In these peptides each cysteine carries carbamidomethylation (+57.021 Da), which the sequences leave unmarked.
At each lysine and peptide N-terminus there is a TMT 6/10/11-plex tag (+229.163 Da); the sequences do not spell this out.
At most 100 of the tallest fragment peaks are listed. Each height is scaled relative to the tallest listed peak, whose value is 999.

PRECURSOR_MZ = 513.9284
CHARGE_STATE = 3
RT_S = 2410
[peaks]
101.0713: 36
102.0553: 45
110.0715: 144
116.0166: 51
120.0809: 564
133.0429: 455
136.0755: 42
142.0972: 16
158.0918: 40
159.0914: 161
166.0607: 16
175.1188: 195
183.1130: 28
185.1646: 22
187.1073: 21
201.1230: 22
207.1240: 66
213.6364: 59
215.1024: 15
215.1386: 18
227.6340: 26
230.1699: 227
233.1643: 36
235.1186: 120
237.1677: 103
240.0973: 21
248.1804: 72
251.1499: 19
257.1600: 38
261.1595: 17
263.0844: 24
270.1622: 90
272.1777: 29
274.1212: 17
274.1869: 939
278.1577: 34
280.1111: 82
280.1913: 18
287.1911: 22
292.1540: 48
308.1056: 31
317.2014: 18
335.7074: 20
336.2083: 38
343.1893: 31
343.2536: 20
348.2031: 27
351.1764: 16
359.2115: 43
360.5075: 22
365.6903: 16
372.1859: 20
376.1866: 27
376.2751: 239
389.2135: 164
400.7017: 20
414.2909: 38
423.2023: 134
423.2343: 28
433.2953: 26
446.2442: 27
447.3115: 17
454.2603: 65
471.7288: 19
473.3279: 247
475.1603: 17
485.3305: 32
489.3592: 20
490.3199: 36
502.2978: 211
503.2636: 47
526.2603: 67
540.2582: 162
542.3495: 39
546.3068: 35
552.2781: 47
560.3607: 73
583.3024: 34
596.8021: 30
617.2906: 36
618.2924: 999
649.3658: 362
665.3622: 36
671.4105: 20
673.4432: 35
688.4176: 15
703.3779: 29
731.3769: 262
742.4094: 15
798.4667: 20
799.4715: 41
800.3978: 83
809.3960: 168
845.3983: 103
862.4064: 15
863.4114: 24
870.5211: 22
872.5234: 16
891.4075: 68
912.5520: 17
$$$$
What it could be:
1. ESGDICFLDVR: 0.99
Error: +2.1 ppm; Share of listed intensity explained: 60%; Cleavages seen: 10 of 10; Residues whose order the peaks leave open: none
Explained peaks: 102.0553 -> imm(E); 120.0809 -> imm(F); 133.0429 -> imm(C(cam)); 158.0918 -> y1-17; 175.1188 -> y1; 187.1073 -> internal-DV-28; 215.1024 -> internal-DV; 230.1699 -> cleaved tag; 233.1643 -> internal-FL-28; 257.1600 -> y2-17; 261.1595 -> internal-FL; 274.1212 -> internal-IC; 274.1869 -> y2; 280.1111 -> internal-CF-28; 308.1056 -> internal-CF; 359.2115 -> b1; 372.1859 -> y3-17; 376.1866 -> internal-FLD; 389.2135 -> y3; 446.2442 -> b2; 502.2978 -> y4; 503.2636 -> b3; 618.2924 -> b4; 649.3658 -> y5; 703.3779 -> a5; 731.3769 -> b5; 809.3960 -> y6; 863.4114 -> a6; 891.4075 -> b6

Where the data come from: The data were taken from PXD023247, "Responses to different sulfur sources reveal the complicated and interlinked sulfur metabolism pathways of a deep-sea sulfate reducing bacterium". Species sampled: Oceanidesulfovibrio marinus. Experimental condition: run type: fraction series; strain: CS1; material: cells. The protein sample was treated with trypsin for digestion. The instrument in this experiment was Q Exactive Plus; ions were fragmented by HCD.